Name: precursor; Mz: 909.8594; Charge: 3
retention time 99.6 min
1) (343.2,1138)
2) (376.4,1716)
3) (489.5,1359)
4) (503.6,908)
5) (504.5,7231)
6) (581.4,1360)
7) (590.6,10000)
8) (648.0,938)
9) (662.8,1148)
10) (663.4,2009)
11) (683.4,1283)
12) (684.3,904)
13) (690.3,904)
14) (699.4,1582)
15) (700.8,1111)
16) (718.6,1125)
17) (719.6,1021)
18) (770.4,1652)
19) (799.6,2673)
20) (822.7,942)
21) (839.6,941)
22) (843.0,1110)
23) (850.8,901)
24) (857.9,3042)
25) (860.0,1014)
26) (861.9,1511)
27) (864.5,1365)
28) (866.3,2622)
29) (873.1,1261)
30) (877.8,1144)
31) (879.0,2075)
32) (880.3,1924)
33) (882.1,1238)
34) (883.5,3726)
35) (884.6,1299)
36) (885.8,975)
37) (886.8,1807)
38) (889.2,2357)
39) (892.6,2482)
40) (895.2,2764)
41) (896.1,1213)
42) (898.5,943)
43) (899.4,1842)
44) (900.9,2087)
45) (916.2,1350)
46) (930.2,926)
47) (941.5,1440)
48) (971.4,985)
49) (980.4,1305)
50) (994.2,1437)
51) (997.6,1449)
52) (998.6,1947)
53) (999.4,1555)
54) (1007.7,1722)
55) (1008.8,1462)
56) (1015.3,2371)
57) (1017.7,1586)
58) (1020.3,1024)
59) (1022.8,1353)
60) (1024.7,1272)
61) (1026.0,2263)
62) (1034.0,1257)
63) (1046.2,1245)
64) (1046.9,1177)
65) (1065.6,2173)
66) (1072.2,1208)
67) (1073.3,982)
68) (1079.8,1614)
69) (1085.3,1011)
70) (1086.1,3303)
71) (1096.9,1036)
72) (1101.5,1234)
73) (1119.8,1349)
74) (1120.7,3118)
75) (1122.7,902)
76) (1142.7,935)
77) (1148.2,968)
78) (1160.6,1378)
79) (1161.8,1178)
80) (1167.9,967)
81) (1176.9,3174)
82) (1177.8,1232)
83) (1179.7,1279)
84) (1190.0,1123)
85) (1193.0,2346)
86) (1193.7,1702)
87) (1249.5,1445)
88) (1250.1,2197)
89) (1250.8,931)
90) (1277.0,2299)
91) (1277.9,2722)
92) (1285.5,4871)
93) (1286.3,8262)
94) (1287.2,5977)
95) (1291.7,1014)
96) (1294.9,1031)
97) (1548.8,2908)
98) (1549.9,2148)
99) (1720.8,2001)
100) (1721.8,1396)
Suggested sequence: no peptide assigned

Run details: organism=Homo sapiens. Recorded for this sample: material: formalin-fixed paraffin-embedded tumour tissue; clinical group: soft tissue sarcoma; mixed: 10 sarcoma patient samples plus pooled reference; fraction: high-pH fraction 04. Proteolytic enzyme: trypsin. Acquisition: CID on Orbitrap Fusion Lumos. The fragment scans are low resolution (about ±0.5 m/z).